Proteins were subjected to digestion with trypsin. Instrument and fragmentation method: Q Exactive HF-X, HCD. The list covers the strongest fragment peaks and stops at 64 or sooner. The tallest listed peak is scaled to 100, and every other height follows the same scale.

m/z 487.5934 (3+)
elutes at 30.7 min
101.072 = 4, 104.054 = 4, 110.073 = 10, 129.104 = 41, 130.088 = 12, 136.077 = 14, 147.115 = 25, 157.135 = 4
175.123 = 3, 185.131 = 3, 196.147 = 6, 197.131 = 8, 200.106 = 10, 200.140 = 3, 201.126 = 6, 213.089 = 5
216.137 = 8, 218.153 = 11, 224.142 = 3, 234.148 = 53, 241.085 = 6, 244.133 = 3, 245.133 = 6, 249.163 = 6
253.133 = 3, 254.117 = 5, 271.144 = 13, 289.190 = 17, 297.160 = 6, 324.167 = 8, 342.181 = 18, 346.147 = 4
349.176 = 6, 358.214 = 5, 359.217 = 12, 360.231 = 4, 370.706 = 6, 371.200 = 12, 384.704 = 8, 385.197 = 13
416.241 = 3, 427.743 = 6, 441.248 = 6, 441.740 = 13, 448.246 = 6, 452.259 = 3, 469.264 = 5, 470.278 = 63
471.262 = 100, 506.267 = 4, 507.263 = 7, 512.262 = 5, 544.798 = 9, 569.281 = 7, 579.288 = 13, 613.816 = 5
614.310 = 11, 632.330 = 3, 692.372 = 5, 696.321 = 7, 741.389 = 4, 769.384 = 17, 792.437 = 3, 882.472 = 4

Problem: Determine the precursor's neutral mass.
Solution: 1459.758 Da = 3 × (m/z − 1.00728).

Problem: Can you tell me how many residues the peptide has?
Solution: Residues: 13.

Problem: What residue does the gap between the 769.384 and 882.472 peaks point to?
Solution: Gap 113.088: leucine or isoleucine (L/I), residue mass 113.084.

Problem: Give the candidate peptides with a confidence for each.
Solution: [Gln->pyro-Glu]-QLVNHGHIMVDSK (good, 90%)

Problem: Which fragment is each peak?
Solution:
| m/z | ion |
|---|---|
| 101.072 | Imm-Q |
| 104.054 | Imm-M |
| 110.073 | Imm-H |
| 129.104 | y1-H2O |
| 130.088 | y1-NH3 |
| 147.115 | y1 |
| 197.131 | a2 |
| 216.137 | y2-H2O |
| 234.148 | y2 |
| 346.147 | internal MVD |
| 349.176 | y3 |
| 385.197 | b7^2 |
| 441.740 | b8^2 |
| 448.246 | y4 |
| 507.263 | b9^2 |
| 512.262 | y9^2 |
| 569.281 | y10^2 |
| 579.288 | y5 |
| 614.310 | b11^2 |
| 632.330 | b6 |
| 692.372 | y6 |
| 741.389 | a7 |
| 769.384 | b7 |
| 882.472 | b8 |